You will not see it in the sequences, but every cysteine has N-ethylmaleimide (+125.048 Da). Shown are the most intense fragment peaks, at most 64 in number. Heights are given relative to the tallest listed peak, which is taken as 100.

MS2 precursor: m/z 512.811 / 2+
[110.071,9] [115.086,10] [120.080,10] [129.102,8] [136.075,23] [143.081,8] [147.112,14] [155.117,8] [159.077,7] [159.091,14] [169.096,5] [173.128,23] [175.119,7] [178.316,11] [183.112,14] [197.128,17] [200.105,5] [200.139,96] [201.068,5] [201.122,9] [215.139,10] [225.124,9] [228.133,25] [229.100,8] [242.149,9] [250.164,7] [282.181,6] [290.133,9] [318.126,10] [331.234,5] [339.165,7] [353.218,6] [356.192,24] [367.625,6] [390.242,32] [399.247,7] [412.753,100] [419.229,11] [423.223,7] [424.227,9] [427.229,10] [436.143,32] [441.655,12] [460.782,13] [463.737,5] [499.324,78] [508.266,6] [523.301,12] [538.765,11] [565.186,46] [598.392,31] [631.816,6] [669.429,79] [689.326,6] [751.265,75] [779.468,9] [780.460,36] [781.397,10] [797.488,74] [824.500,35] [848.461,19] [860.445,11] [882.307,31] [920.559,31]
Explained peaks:
y1	147.112
y3	331.234
y5	499.324
y5(2+)	250.164
y6	598.392
y7	669.429
y8	797.488
y8(2+)	399.247
b2	228.133
b3	356.192
b4	427.229
y1-18	129.102
y2-17	201.122
y8-17	780.460
b3-17	339.165
a2	200.139
internal-PAI	282.181
internal-PAIA	353.218
Peptide call: NLQAVPAIAK
Probability correct: 99%
Modifications: none
Molecular formula: C46H81N13O13
Calculated monoisotopic mass: 1023.6077 Da
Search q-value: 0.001
Cleavage: one end was not made by the enzyme
Order taken from the database: N1-L2, P6-A7, I8-A9

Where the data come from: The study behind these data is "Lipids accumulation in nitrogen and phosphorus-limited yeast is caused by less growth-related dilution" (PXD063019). The study covers Yarrowia lipolytica and Rhodotorula toruloides. Sample details: strain: IFO0880; material: cells; method: label-free data-dependent acquisition, Orbitrap Fusion Lumos. enzyme=trypsin. Peptides were fragmented with HCD.